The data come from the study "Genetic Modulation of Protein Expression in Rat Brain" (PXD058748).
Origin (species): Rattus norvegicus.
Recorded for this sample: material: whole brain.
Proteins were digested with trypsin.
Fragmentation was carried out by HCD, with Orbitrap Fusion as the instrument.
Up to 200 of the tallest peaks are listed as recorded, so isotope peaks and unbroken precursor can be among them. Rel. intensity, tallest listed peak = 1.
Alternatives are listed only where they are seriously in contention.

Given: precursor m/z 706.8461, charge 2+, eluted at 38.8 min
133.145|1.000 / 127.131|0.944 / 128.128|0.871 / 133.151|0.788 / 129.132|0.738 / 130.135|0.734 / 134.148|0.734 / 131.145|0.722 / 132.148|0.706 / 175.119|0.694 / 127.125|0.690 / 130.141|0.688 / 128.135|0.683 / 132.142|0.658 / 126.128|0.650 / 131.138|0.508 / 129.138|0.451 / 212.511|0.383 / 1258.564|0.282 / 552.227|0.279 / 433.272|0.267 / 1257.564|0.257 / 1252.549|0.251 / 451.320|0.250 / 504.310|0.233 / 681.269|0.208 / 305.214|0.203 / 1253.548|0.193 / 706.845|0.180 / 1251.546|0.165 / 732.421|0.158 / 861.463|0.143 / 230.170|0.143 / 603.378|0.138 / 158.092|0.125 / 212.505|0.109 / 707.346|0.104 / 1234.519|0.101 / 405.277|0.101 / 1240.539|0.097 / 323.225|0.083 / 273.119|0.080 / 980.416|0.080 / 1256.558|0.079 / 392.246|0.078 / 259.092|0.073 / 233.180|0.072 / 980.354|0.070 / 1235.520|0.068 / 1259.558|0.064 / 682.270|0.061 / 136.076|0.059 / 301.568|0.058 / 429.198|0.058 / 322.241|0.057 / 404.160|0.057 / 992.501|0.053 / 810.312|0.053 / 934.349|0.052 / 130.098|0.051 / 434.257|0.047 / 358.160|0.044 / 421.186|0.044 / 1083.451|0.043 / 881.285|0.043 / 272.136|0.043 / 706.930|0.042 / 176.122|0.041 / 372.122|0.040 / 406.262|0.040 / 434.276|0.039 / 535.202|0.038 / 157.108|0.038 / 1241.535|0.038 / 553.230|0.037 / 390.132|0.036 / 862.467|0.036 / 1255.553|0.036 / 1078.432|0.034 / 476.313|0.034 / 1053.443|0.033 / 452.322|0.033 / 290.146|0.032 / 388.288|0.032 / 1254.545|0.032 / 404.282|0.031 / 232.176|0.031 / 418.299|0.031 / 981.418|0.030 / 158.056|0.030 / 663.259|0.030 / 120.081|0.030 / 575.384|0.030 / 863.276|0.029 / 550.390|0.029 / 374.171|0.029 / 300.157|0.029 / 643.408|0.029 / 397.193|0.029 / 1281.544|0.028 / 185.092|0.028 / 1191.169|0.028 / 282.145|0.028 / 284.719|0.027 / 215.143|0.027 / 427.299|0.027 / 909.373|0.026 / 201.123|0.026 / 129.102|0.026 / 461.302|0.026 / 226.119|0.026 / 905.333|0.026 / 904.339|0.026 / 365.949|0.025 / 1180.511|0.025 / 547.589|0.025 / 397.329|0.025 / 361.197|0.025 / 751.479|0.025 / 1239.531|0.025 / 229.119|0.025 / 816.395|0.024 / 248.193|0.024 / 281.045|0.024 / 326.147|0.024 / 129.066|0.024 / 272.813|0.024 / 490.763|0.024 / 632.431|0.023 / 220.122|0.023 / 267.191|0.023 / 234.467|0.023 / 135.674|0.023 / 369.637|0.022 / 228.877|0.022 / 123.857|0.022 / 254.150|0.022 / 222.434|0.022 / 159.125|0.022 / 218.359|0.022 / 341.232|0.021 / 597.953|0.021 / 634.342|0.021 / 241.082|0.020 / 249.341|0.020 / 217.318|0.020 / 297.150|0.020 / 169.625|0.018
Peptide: [+304.2071]-QAVEEMMDR
Chance of being right: 0.99
Not ruled out: nothing close
PTMs: a TMTpro tag on the N-terminus
Chemical formula: C51[13C]7H98N14[15N]2O20S2
Calculated monoisotopic mass: 1411.6760 Da
Precursor mass error: +1.1 ppm
Matched intensity: 76%
Cleavages seen: 8 of 8
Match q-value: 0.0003
Observed mass: 1411.678 Da
Order not shown by the fragments: none
Annotated peaks: 175.119 is y1+; 290.146 is y2+; 421.186 is y3+; 552.227 is y4+; 681.269 is y5+; 810.312 is y6+; 909.373 is y7+; 980.416 is y8+; 433.272 is b1+; 504.310 is b2+; 603.378 is b3+; 732.421 is b4+; 861.463 is b5+; 992.501 is b6+; 157.108 is y1-H2O+; 158.092 is y1-NH3+; 272.136 is y2-H2O+; 273.119 is y2-NH3+; 404.160 is y3-NH3+; 535.202 is y4-NH3+; 663.259 is y5-H2O+; 405.277 is a1+; 476.313 is a2+; 575.384 is a3+; 706.845 is p++; 282.145 is internal AVE-H2O; 300.157 is internal AVE; 358.160 is internal VEE; 372.122 is internal EEM-H2O; 390.132 is internal EEM; 429.198 is internal AVEE; 305.214 is tag ion; 126.128 is reporter ion; 127.125 is reporter ion; 127.131 is reporter ion; 128.128 is reporter ion; 128.135 is reporter ion; 129.132 is reporter ion; 129.138 is reporter ion; 130.135 is reporter ion; 130.141 is reporter ion; 131.138 is reporter ion; 131.145 is reporter ion; 132.142 is reporter ion; 132.148 is reporter ion; 133.145 is reporter ion; 133.151 is reporter ion; 134.148 is reporter ion; 176.122 is y1+ M+1; 434.276 is b1+ M+1; 553.230 is y4+ M+1; 682.270 is y5+ M+1; 707.346 is p++ M+1; 862.467 is b5+ M+1; 981.418 is y8+ M+1